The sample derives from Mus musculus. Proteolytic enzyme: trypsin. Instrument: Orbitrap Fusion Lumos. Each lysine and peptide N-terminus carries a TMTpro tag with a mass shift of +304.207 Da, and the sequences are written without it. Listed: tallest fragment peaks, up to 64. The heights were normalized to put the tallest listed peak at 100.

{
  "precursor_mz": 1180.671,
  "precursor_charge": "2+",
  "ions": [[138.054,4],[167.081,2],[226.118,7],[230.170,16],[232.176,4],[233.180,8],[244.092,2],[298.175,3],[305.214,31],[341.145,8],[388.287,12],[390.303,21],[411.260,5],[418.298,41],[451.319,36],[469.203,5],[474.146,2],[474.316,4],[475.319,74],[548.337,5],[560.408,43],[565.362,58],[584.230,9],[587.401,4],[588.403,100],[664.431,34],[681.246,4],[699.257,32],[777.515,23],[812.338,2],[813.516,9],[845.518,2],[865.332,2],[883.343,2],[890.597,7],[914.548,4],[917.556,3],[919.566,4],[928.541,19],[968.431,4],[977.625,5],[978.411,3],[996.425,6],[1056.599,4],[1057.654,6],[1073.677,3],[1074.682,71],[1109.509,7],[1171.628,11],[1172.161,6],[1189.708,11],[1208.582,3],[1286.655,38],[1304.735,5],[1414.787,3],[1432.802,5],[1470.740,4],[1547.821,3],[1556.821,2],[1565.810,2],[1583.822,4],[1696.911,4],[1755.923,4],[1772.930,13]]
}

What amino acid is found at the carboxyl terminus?
It is lysine (K).

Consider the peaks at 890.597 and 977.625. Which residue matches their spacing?
A residue mass of 87.032, that of serine (S), matches the observed gap of 87.028.

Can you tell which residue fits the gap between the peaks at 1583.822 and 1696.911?
The observed gap, 113.089, agrees with the residue mass of leucine or isoleucine (L/I), 113.084.

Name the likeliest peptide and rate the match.
  LGLPQDQDDPSLLVNK	0.99

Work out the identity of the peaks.
226.118 is internal PQ; 244.092 is internal QD; 298.175 is internal PSL; 305.214 is cleaved tag; 341.145 is internal PQD; 390.303 is a1; 411.260 is internal PSLL; 418.298 is b1; 451.319 is y1; 469.203 is internal PQDQ; 474.146 is internal DQDD; 475.319 is b2; 548.337 is y2-NH3; 560.408 is a3; 565.362 is y2; 584.230 is internal PQDQD; 588.403 is b3; 664.431 is y3; 699.257 is internal PQDQDD; 777.515 is y4; 813.516 is b5; 890.597 is y5; 928.541 is b6; 977.625 is y6; 1056.599 is b7; 1057.654 is y7-NH3; 1074.682 is y7; 1171.628 is b8; 1172.161 is precursor-NH3++; 1189.708 is y8; 1286.655 is b9; 1304.735 is y9; 1414.787 is y10-H2O; 1432.802 is y10; 1470.740 is b11; 1547.821 is y11; 1565.810 is b12-H2O; 1583.822 is b12; 1696.911 is b13; 1772.930 is y13